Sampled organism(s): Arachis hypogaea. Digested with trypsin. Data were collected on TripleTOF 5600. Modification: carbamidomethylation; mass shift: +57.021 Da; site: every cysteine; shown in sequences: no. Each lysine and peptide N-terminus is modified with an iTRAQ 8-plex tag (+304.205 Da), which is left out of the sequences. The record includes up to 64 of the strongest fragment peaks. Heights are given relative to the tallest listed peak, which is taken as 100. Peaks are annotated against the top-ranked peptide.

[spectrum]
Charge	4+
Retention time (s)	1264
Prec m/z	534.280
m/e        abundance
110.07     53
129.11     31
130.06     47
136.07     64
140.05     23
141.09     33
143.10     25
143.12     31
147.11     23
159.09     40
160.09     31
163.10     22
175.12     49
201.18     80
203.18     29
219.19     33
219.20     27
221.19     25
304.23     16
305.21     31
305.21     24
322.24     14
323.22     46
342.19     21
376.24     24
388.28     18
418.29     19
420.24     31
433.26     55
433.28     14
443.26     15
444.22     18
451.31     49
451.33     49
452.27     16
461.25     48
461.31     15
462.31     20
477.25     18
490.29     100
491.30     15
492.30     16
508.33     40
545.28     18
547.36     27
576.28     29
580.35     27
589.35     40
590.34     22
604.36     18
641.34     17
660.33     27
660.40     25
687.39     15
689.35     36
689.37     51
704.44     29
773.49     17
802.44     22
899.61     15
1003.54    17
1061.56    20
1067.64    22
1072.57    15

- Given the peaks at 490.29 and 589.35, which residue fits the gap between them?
  The peaks are 99.06 apart, matching valine (V) with residue mass 99.07.

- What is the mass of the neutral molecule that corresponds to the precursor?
  Neutral mass: 2133.091 Da; formula: (m/z − 1.00728) × 4.

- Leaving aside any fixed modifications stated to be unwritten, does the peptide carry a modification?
  No, none.

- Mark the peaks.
  175.12: y1 +R, 461.25: y4 +NTA, 576.28: y5 +D, 689.35: y6 +L, 802.44: y7 +L, 1003.54: y9 +NS, 433.28: b1 +Q, 490.29: b2 +G, 589.35: b3 +V, 660.40: b4 +A, 773.49: b5 +I, 444.22: y4-NH3, 462.31: a2, 305.21: whole tag, 491.30: b2 isotope

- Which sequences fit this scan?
  1) QGVAITQENSLLDNTAR - 0.99

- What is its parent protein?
  Glucose-6-phosphate isomerase (Ahy_A08g038524, A0A445BTQ1), residues 823 to 839 (not unique: other genes encoding it, 1).

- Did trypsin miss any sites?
  No missed cleavages.